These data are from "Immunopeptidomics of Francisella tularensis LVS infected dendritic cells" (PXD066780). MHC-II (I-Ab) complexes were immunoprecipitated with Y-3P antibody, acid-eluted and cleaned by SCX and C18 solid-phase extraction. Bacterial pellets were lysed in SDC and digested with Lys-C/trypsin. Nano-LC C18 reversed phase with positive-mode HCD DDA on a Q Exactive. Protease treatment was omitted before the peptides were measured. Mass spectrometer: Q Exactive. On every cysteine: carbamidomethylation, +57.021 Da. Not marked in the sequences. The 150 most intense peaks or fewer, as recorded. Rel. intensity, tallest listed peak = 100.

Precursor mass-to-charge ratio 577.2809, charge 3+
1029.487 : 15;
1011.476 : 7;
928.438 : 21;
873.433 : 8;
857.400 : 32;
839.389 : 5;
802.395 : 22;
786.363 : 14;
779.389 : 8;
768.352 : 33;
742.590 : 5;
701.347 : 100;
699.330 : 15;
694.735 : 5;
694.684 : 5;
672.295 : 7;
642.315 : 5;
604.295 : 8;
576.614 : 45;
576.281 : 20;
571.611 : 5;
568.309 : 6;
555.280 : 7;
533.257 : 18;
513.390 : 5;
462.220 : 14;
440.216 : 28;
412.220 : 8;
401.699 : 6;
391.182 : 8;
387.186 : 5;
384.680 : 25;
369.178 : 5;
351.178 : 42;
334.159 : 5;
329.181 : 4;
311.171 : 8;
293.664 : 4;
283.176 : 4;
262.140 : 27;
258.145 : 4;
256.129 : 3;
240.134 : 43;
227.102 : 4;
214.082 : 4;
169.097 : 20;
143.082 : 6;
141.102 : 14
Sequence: KEEPASGSAATPAAAEKD (secure, 99%)
Modifications: none | Explained intensity: 82% | Bond coverage: 14 of 17 | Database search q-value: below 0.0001 | Protein: Myristoylated alanine-rich C-kinase substrate (Marcks, P26645) | Location: 69-86 | Neutral mass: 1728.821 Da | Residues whose order the peaks leave open: K1-E2, P4-A5, K17-D18
Assigned peaks:
y2 262.140
y3 391.182
y4 462.220
y5 533.257
y6 604.295
y7 701.347
y7++ 351.178
y8 802.395
y8++ 401.699
y9 873.433
b2 258.145
b3 387.186
b5 555.280
b6 642.315
b7 699.330
b8 786.363
b9 857.400
b10 928.438
b11 1029.487
b2-H2O 240.134
b3-H2O 369.178
b8-H2O 768.352
b8-H2O++ 384.680
b9-H2O 839.389
b11-H2O 1011.476
PA-CO internal 141.102
AA internal 143.082
PA internal 169.097
EP internal 227.102
PAS internal 256.129
PAAA internal 311.171
AEK internal 329.181
PAAAE internal 440.216
PAAAEK internal 568.309